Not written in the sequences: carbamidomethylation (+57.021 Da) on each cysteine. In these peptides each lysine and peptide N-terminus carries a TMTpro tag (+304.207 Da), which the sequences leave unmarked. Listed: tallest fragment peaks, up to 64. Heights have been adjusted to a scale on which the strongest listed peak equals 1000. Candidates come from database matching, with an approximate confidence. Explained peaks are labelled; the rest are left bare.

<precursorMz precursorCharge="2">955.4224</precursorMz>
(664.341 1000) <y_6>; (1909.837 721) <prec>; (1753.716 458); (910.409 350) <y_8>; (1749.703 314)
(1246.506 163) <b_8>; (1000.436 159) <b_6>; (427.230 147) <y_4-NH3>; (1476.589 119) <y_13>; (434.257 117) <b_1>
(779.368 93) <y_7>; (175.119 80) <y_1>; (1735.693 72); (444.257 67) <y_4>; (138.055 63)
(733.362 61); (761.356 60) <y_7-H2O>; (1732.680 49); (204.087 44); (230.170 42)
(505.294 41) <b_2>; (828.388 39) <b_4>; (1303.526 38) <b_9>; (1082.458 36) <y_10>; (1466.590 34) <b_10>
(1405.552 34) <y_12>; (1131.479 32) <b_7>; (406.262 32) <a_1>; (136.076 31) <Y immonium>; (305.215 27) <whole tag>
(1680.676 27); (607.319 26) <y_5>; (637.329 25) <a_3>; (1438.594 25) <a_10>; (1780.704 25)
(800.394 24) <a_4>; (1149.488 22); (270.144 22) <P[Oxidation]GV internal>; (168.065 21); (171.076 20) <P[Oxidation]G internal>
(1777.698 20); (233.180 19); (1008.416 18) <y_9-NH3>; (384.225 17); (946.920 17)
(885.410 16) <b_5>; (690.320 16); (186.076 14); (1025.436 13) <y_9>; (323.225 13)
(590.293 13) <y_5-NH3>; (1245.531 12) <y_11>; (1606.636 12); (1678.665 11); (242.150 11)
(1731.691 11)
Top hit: EACYGDMDGYP[Oxidation]GVR
Posterior probability: 99%
Molecular formula: C74[13C]7H121N19[15N]2O28S2 | Calculated monoisotopic mass: 1908.8307 Da | Matched intensity: 73% | Bonds covered: 11 of 13 | Source protein: Brevican core protein (Bcan, P55068) | Measured neutral mass: 1908.830 Da

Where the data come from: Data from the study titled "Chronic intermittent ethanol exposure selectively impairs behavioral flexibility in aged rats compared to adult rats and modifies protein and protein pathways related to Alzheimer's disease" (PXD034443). organism=Rattus norvegicus. Sample details: material: hippocampus; time: young adult (8 weeks old at start); tmt mix: ethanol gavage and water gavage rats; fraction: 8. The proteins were cleaved with trypsin. The spectra were recorded on Q Exactive HF.